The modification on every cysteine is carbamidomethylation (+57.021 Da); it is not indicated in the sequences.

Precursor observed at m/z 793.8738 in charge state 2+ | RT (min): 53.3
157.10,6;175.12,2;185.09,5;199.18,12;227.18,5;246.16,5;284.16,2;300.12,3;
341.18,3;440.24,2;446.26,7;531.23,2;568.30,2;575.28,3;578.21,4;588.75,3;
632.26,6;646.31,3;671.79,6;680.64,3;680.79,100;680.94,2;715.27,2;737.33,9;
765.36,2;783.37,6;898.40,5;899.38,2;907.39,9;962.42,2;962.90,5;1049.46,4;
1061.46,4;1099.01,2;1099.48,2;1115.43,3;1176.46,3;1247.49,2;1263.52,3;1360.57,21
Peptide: ILPSDYDHAEAEAR
Confidence: 99%
Precursor error: -2.6 ppm
Explained intensity: 81%
Neutral mass: 1585.733 Da
Specificity: one end was not made by the enzyme
Annotated peaks: 175.12 = y1, 246.16 = y2, 575.28 = y5, 646.31 = y6, 783.37 = y7, 898.40 = y8, 1061.46 = y9, 531.23 = y9^2, 588.75 = y10^2, 1263.52 = y11, 632.26 = y11^2, 1360.57 = y12, 680.79 = y12^2, 737.33 = y13^2, 227.18 = b2, 765.36 = y7-H2O, 671.79 = y12-H2O^2, 199.18 = a2, 157.10 = int PS-CO, 185.09 = int PS, 300.12 = int PSD, 578.21 = int PSDYD, 715.27 = int PSDYDH

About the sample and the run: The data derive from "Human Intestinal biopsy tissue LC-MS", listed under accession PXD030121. Source organism: Homo sapiens. Peptides were generated by digestion with trypsin. The instrument in this experiment was Orbitrap Exploris 480; ions were fragmented by HCD.